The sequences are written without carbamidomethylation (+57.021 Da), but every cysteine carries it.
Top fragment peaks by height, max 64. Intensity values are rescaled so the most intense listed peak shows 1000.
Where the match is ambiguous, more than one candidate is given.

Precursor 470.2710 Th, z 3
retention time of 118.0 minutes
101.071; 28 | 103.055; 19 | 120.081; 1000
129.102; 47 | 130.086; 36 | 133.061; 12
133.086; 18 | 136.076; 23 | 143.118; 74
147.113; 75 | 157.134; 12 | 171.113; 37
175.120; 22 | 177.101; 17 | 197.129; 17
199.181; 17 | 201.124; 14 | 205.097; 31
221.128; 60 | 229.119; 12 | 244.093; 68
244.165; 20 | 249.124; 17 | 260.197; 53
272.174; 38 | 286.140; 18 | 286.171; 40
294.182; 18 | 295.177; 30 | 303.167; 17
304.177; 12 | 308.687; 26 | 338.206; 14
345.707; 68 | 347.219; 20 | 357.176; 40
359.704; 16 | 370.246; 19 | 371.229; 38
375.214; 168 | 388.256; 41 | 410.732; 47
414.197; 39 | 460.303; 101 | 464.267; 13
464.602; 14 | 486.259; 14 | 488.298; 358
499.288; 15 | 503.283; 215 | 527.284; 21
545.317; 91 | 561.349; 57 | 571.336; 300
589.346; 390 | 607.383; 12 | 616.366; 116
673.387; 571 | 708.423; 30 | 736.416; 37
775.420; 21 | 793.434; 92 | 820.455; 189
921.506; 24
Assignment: RFALTFGLDQLK
ID confidence: 65%
Alternatives: RFALTFGLDQIK (confidence 30%)
Mass alone cannot separate the I and L versions.
Neutral mass: 1407.791 Da
Peak labels under the best match:
y1	147.11
y2	260.20
y3	388.26
y4	503.28
y5	616.37
y5++	308.69
y6	673.39
y7	820.46
y7++	410.73
y8	921.51
b2	304.18
b3	375.21
b4	488.30
b5	589.35
b5++	295.18
b6	736.42
b7	793.43
y1-H2O	129.10
y1-NH3	130.09
y3-H2O	370.25
y3-NH3	371.23
y4-NH3	486.26
b5-H2O	571.34
b6-H2O++	359.70
b7-H2O	775.42
a3	347.22
a4	460.30
a5	561.35
a6	708.42
p-H2O+++	464.27
int(GL-CO)	143.12
int(GL)	171.11
int(FG-CO)	177.10
int(LD-CO)	201.12
int(FG)	205.10
int(TF-CO)	221.13
int(LD)	229.12
int(DQ)	244.09
int(TF)	249.12
int(GLD)	286.14
int(LDQ)	357.18
int(GLDQ)	414.20
immonium Q	101.07
immonium F	120.08
p-H2O+++ 13C	464.60

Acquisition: Sample from Homo sapiens. Recorded for this sample: material: glioblastoma cell line cells. Peptide fragmentation: HCD.